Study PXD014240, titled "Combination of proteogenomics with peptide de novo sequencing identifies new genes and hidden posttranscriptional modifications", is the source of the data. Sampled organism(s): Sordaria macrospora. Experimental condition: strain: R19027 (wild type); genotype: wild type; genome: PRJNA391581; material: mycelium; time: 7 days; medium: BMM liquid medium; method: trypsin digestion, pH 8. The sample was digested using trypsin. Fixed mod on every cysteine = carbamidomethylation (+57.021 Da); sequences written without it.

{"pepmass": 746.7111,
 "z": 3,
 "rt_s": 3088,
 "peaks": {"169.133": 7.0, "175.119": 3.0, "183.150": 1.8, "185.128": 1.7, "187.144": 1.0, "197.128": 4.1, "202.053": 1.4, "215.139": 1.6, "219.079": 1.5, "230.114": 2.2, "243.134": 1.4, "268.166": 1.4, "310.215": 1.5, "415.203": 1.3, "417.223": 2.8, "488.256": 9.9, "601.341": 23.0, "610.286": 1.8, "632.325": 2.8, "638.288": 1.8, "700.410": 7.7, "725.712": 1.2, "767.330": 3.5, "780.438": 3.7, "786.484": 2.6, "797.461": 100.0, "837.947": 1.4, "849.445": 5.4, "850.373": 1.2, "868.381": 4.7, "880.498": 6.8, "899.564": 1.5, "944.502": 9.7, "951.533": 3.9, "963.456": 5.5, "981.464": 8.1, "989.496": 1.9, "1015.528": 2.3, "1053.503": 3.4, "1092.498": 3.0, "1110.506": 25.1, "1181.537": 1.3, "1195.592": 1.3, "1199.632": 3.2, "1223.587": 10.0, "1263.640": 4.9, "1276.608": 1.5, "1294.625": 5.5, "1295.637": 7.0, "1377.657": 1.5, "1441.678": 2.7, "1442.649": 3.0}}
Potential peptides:
1. GSLNEHETIELAM[Oxidation]PVLAQNR, probability 0.99
Molecular formula: C94H156N28O33S | Backbone bonds with an ion: 13 of 19 | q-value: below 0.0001 | Source protein: Clathrin heavy chain (SMACR_05963, A0A8S8ZQY1) | Residues: 428-447 | Observed mass: 2237.111 Da | Order taken from the database: G1-H6, Q18-N19
Assigned peaks: 169.133 -> int(PV-CO); 175.119 -> y1+; 185.128 -> int(LA); 187.144 -> int(TI-CO); 197.128 -> int(PV); 215.139 -> int(TI); 219.079 -> int(AM[Oxidation]); 243.134 -> int(IE); 310.215 -> int(PVL); 415.203 -> int(AM[Oxidation]PV); 417.223 -> y3+; 488.256 -> y4+; 601.341 -> y5+; 638.288 -> b6+; 700.410 -> y6+; 767.330 -> b7+; 780.438 -> y7-NH3+; 797.461 -> y7+; 850.373 -> b8-H2O+; 868.381 -> b8+; 880.498 -> y8-CH4SO+; 944.502 -> y8+; 951.533 -> y9-CH4SO+; 963.456 -> b9-H2O+; 981.464 -> b9+; 1015.528 -> y9+; 1092.498 -> b10-H2O+; 1110.506 -> b10+; 1195.592 -> a11+; 1223.587 -> b11+; 1276.608 -> b12-H2O+; 1294.625 -> b12+; 1295.637 -> b12+ isotope; 1377.657 -> b13-CH4SO+